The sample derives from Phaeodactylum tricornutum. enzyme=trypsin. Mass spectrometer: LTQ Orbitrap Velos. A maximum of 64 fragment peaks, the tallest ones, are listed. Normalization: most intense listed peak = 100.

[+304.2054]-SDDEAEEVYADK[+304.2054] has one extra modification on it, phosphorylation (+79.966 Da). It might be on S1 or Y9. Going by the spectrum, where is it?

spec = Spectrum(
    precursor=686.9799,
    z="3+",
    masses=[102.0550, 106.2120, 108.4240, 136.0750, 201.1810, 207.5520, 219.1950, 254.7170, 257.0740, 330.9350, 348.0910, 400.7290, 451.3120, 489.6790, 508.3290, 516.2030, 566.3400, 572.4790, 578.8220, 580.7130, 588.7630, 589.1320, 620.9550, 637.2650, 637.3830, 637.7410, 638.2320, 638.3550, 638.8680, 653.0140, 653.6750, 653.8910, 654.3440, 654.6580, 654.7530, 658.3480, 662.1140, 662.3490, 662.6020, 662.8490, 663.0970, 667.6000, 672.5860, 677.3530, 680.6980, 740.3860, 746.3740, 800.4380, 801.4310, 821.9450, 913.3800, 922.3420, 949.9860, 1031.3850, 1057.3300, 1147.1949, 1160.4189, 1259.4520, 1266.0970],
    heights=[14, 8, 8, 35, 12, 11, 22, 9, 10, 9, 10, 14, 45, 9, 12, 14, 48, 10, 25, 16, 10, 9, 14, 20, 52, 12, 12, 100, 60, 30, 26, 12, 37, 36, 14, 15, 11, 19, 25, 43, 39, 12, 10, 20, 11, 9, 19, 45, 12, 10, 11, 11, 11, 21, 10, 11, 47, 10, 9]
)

S1, not Y9, is consistent with y4 at 800.4380, b6 at 1031.3850 and b7 at 1160.4189. Modification site S1, peptide [+304.2054]-S[+79.9663]DDEAEEVYADK[+304.2054].

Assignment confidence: almost certain, 99%
Fragment ions: 102.0550 Imm-E, 136.0750 Imm-Y, 400.7290 y4(2+), 451.3120 y1, 566.3400 y2, 637.3830 y3, 800.4380 y4, 1031.3850 b6, 1160.4189 b7